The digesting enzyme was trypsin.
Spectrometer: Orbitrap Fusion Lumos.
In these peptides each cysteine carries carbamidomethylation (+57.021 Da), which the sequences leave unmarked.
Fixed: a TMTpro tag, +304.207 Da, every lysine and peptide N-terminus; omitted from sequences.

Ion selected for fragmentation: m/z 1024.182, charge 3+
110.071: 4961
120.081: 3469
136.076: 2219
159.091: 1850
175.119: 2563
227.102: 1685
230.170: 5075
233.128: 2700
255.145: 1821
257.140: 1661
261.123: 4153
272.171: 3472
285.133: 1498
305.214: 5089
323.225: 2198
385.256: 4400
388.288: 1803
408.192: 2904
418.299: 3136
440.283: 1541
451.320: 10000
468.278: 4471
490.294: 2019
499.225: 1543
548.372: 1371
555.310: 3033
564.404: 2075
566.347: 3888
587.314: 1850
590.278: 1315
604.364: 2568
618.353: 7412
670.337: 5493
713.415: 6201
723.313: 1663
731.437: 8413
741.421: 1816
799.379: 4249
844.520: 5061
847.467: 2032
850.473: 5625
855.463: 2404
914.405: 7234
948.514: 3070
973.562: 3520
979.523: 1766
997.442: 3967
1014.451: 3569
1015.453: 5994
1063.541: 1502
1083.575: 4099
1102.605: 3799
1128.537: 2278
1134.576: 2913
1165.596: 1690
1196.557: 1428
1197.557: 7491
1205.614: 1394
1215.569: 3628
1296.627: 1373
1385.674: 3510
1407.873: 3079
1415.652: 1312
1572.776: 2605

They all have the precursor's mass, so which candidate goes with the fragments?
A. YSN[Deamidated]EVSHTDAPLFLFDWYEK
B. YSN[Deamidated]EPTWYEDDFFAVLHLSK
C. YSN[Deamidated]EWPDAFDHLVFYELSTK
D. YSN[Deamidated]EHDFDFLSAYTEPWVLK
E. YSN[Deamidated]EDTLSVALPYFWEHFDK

Answer: E

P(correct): 99%
What each peak is: immonium H (110.071); immonium F (120.081); immonium Y (136.076); immonium W (159.091); int. PY-CO (233.128); int. HF-CO (257.140); int. PY (261.123); int. HF (285.133); cleaved tag (305.214); int. PYF (408.192); a1 (440.283); y1 (451.320); b1 (468.278); b2 (555.310); y2 (566.347); b3 (670.337); y3 (713.415); int. PYFWE (723.313); b4 (799.379); y4 (850.473); b5 (914.405); y5 (979.523); b6-H2O (997.442); b6 (1015.453); b7 (1128.537); y6 (1165.596); b8-H2O (1197.557); b8 (1215.569); b9-H2O (1296.627); b10 (1385.674); y9 (1572.776)